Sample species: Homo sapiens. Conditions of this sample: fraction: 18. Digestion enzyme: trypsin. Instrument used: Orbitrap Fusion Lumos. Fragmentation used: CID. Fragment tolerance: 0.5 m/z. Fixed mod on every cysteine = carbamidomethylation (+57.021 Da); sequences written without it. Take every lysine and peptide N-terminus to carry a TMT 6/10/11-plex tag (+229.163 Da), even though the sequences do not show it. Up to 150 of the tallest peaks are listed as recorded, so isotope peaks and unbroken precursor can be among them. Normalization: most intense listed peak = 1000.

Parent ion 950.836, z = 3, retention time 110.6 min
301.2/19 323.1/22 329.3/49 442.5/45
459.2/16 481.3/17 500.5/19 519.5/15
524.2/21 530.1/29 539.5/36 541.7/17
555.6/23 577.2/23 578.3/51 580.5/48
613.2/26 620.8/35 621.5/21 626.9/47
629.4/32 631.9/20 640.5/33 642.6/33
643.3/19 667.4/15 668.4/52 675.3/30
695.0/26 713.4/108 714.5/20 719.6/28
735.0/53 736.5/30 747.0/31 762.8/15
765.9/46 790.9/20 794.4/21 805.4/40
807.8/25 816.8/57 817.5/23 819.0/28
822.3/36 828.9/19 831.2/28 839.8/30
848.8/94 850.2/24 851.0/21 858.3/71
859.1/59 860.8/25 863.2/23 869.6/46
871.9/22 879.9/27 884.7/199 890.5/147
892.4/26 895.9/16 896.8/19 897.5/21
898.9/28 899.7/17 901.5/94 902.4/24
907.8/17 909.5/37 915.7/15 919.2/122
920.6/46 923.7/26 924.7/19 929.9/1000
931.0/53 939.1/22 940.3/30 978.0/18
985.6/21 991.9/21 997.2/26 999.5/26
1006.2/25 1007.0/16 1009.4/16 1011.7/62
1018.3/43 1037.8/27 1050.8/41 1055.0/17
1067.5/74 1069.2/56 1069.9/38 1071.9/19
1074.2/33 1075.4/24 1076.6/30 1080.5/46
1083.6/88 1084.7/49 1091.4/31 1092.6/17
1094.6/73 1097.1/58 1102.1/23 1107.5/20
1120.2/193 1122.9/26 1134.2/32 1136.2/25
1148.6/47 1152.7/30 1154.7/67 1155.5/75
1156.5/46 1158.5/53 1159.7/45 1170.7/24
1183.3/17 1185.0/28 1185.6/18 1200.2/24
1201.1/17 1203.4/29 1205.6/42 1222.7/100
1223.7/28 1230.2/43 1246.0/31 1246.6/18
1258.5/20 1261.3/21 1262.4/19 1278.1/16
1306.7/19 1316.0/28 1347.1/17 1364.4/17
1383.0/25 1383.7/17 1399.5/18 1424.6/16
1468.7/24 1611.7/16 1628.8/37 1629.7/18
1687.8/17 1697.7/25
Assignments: 668.4 [y3 +EKY], 805.4 [y4 +H], 1222.7 [y8], 1468.7 [y10 +FV], 848.8 [y12²⁺ +PM], 884.7 [y13²⁺ +A], 329.3 [b1 +V], 713.4 [b5], 897.5 [b7 +PS], 1083.6 [b9 +AD], 1154.7 [b10 +A], 1628.8 [b14], 890.5 [b21³⁺], 901.5 [y5-H2O], 714.5 [b5 M+1], 902.4 [y5-H2O M+1], 1084.7 [b9 M+1], 1223.7 [y8 M+1], 1629.7 [b14 M+1]
Sequences that fit:
- VIISAPSADAPMFVM(ox)GVNHEKY: 99%
PTMs: oxidation on M15; Calculated mass: 2849.4862 Da; Backbone bonds with an ion: 10 of 21; Protein: Glyceraldehyde-3-phosphate dehydrogenase (GAPDH, P04406); Position in protein: 119-140; Observed mass: 2849.486 Da; Termini: one end was not made by the enzyme; Stretches of unproven order: I2-A5, P6-S7, A8-D9, P11-M12, F13-V14, M15-N18, E20-K21